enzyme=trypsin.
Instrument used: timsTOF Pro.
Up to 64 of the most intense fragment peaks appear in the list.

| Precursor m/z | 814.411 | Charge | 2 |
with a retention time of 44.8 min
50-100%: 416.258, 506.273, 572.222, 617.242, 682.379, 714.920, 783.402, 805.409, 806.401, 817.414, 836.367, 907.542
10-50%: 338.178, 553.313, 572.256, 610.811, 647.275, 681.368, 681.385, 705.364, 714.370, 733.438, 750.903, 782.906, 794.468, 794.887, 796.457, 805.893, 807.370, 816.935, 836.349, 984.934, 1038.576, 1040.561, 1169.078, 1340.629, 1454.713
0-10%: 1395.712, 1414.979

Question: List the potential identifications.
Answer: EAM[+15.9949]LEMLLQHQIR
Confidence: fairly confident, 85%
Competing matches: EAMLEM[+15.9949]LLQHQIR, doubtful, 15%
The doubt is over which residue is modified.

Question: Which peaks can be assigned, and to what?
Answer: 416.258: y3 | 553.313: y4 | 681.385: y5 | 682.379: y11-CH4SO^2 | 705.364: y11-H2O^2 | 714.370: y11^2 | 794.468: y6 | 805.409: precursor-H2O^2 | 805.893: precursor-NH3^2 | 806.401: precursor-NH3^2+i | 907.542: y7 | 1038.576: y8 | 1340.629: b11